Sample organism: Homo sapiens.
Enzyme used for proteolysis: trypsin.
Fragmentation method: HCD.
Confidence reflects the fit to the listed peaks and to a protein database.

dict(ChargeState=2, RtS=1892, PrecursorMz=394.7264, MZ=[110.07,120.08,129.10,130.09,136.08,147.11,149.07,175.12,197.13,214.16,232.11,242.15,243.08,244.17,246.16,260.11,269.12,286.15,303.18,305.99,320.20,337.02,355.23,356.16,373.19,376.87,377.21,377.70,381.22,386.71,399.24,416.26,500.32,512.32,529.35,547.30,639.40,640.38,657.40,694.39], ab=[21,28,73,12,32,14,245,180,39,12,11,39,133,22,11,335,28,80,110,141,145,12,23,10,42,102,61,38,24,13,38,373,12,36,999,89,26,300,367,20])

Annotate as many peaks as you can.
175.12 y1
214.16 internal QI-CO
232.11 a2
242.15 internal QI
243.08 b2-NH3
260.11 b2
286.15 y2-NH3
303.18 y2
355.23 internal QIL
356.16 b3-NH3
373.19 b3
399.24 y3-NH3
416.26 y3
512.32 y4-NH3
529.35 y4
640.38 y5-NH3
657.40 y5

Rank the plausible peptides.
* MQILQR: 95%
* MQLLQR: 5%
The I/L forms fit the peaks equally well.

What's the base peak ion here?
What appears at m/z 529.35 is y4, namely the last 4 residues (ILQR), charge 1+.

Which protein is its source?
BAH and coiled-coil domain-containing protein 1 (BAHCC1, Q9P281), residues 1409 to 1414; number of other genes with the same peptide: 1.